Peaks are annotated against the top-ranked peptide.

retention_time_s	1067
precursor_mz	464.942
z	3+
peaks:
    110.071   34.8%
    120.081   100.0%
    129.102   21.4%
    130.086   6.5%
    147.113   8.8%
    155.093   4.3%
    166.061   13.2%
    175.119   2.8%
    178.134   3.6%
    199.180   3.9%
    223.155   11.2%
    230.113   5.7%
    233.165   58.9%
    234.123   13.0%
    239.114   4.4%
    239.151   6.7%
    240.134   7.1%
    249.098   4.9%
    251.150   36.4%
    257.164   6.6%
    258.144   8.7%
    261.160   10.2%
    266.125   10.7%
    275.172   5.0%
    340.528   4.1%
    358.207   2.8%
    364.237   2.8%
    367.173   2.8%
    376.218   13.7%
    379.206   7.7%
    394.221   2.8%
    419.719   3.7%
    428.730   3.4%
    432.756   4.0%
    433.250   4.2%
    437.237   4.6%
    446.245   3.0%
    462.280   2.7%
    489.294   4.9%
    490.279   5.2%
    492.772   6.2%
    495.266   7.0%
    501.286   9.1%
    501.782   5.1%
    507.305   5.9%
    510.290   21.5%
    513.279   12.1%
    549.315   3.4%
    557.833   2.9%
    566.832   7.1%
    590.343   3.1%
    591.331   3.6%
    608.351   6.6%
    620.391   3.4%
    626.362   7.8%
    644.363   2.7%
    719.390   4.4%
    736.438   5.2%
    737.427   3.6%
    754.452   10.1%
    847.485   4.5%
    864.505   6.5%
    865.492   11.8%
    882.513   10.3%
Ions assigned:
y1 +K 147.11
y2 +Q 275.17
y3 +T 376.22
y4 +H 513.28
y5 +L 626.36
y6 +K 754.45
y7 +Q 882.51
y8²⁺ +H 510.29
y8³⁺ 340.53
y9²⁺ +L 566.83
b2 +FI 261.16
y1-H2O 129.10
y1-NH3 130.09
y2-NH3 258.14
y3-H2O 358.21
y4-H2O 495.27
y5-H2O 608.35
y6-NH3 737.43
y7-H2O 864.51
y7-NH3 865.49
y7-H2O²⁺ 432.76
y7-NH3²⁺ 433.25
y8-H2O²⁺ 501.29
y8-NH3²⁺ 501.78
y9-H2O²⁺ 557.83
a2 233.17
int. LH-CO 223.16
int. TQ 230.11
int. HT 239.11
int. LH 251.15
int. HQ 266.13
int. ILH 364.24
int. HTQ 367.17
int. LHQ 379.21
int. HQK 394.22
int. LHQK 507.31
imm(H) 110.07
imm(F) 120.08
Candidates: {"FILHQKLHTQK": "near certain, 99%"}
Formula: C65H105N19O15
Precursor neutral mass: 1391.804 Da

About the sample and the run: Conditions of this sample: run type: standard. Ions fragmented via HCD. Origin: chemical peptide synthesis.